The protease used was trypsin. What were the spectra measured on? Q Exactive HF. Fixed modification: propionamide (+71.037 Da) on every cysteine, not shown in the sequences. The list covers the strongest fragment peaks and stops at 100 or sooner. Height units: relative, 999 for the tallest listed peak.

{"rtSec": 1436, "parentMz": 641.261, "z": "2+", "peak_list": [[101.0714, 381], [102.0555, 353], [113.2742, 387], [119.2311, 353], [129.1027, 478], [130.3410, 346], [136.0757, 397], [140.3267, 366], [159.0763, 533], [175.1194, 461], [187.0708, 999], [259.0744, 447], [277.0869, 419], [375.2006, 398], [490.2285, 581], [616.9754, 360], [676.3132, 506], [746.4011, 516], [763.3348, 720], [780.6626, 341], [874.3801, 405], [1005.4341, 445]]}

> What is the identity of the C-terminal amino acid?
R = arginine.

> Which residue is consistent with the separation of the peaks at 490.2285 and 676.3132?
The separation is 186.0847, consistent with tryptophan (W) at residue mass 186.0793.

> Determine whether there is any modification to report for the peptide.
Yes, it carries oxidation on M1.

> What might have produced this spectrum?
M(+15.99)ENQSWDAER, confident, 99%

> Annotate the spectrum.
187.0708	int(DA)
763.3348	y6+
490.2285	y4+
159.0763	int(DA-CO)
676.3132	y5+
175.1194	y1+
259.0744	b2-H2O+
1005.4341	y8+
277.0869	b2+
874.3801	y7-NH3+
375.2006	y3+
101.0714	imm(Q)
102.0555	imm(E)

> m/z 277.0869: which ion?
The peak at m/z 277.0869 is b2+: the first 2 residues (ME), charge 1+.

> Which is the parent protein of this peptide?
Angiotensin-converting enzyme 2 (ACE2, Q58DD0), residues 296 to 305.

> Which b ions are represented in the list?
b2.